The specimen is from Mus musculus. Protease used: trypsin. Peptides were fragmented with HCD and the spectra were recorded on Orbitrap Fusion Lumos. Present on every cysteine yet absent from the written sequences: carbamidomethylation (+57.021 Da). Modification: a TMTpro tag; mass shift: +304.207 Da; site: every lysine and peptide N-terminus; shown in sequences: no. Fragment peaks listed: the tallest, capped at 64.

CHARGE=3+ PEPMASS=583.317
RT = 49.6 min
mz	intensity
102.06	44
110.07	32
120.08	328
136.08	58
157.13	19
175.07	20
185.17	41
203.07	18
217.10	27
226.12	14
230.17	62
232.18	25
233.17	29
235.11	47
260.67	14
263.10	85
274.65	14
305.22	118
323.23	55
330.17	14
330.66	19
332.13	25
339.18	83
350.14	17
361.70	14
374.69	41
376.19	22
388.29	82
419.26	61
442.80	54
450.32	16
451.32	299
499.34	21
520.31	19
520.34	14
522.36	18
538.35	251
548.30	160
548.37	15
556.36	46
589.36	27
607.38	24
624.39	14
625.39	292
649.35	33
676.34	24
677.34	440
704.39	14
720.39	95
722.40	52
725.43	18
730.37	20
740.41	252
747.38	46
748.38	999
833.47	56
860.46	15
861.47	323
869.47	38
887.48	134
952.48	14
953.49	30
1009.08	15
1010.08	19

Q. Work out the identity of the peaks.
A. y1 +K 451.32; y2 +S 538.35; y3 +S 625.39; y4 +D 740.41; y5 +F 887.48; b1 +N 419.26; b2 +E 548.30; b3 +E 677.34; b4 +A 748.38; b5 +I 861.47; y2-18 520.34; y2-18^2 260.67; y3-18 607.38; y4-18 722.40; y4-18^2 361.70; y5-18 869.47; b4-18 730.37; a2 520.31; a3 649.35; a4 720.39; a5 833.47; int(SS) 175.07; int(DS) 203.07; int(FD-28) 235.11; int(FD) 263.10; int(FDS-18) 332.13; int(FDS) 350.14; int(IFD) 376.19; imm E 102.06; imm F 120.08; cleaved tag 305.22

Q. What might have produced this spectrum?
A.
- NEEAIFDSSK, high